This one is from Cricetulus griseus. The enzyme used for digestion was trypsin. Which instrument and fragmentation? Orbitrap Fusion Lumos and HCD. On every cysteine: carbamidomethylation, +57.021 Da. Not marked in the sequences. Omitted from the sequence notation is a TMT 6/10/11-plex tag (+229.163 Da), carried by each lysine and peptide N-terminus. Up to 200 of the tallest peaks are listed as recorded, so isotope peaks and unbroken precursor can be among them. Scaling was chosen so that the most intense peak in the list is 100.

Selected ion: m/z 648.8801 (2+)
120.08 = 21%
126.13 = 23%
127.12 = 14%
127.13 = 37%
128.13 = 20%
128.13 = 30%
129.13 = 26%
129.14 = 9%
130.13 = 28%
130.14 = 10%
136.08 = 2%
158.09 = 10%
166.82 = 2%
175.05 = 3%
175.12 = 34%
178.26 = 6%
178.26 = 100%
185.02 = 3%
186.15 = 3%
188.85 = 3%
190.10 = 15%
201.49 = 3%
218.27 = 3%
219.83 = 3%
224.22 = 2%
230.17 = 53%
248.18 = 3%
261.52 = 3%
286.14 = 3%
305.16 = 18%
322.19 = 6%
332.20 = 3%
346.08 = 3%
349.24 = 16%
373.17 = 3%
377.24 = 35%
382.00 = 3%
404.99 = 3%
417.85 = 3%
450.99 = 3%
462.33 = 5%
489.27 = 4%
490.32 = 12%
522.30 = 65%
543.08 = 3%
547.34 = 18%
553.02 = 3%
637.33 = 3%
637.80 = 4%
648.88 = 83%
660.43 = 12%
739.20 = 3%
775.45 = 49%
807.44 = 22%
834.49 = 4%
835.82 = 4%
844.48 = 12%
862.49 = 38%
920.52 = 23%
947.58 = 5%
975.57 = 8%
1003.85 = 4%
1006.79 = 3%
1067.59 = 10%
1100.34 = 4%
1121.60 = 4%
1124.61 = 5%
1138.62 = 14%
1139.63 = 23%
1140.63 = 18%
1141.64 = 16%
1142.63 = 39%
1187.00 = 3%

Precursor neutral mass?
1295.746 Da, i.e. (m/z − 1.00728) × 2.

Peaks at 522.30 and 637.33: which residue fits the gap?
They sit 115.03 apart, and that matches aspartate (D) (residue mass 115.03).

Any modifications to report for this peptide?
Modifications to report: none.

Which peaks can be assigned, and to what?
* 175.12 = y1 +R
* 322.19 = y2 +F
* 522.30 = y4 +SI
* 637.33 = y5 +D
* 807.44 = y7 +GL
* 920.52 = y8 +I
* 377.24 = b1 +F
* 490.32 = b2 +I
* 547.34 = b3 +G
* 660.43 = b4 +L
* 775.45 = b5 +D
* 862.49 = b6 +S
* 975.57 = b7 +I
* 158.09 = y1-NH3
* 305.16 = y2-NH3
* 844.48 = b6-H2O
* 349.24 = a1
* 462.33 = a2
* 834.49 = a6
* 947.58 = a7
* 648.88 = p 2+
* 286.14 = int(GLD)
* 373.17 = int(GLDS)
* 120.08 = imm. F
* 230.17 = intact tag
* 126.13 = reporter ion
* 127.12 = reporter ion
* 127.13 = reporter ion
* 128.13 = reporter ion
* 128.13 = reporter ion
* 129.13 = reporter ion
* 129.14 = reporter ion
* 130.13 = reporter ion
* 130.14 = reporter ion

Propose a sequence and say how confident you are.
FIGLDSIFR
Probability correct: 0.99

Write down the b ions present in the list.
b1, b2, b3, b4, b5, b6 and b7.